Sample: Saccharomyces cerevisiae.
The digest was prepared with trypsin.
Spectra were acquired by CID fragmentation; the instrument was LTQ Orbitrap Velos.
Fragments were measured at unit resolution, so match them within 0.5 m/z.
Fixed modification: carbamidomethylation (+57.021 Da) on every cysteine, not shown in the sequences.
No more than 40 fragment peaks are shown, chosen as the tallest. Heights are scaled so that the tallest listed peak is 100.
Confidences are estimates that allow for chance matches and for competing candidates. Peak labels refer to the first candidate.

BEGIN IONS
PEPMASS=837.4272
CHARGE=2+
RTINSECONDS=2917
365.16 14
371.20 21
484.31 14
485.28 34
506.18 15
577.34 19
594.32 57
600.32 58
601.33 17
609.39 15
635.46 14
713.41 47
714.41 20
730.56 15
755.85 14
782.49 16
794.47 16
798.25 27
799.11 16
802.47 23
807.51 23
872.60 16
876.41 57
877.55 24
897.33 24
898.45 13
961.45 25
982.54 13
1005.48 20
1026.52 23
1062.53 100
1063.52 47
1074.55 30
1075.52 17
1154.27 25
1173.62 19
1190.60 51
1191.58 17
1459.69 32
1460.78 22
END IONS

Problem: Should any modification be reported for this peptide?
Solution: Modifications to report: none.

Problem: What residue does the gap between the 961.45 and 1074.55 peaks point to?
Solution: The observed gap, 113.10, agrees with the residue mass of leucine or isoleucine (L/I), 113.08.

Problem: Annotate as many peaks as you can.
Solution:
371.20  b4 or y3
484.31  b5
485.28  y4
594.32  b6-H2O
600.32  y5
601.33  y5 M+1
713.41  y6
714.41  y6 M+1
730.56  b13 2+
876.41  y7
877.55  y7 M+1
961.45  b9
1005.48  y8
1062.53  y9
1063.52  y9 M+1
1074.55  b10
1075.52  b10 M+1
1173.62  y10-NH3
1190.60  y10
1191.58  y10 M+1
1459.69  b13
1460.78  b13 M+1

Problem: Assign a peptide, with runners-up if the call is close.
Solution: ALDALQGEYIDNRPV (0.99)

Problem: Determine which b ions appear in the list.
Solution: b5, b9, b10 and b13.

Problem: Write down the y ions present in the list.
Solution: y4, y5, y6, y7, y8, y9 and y10.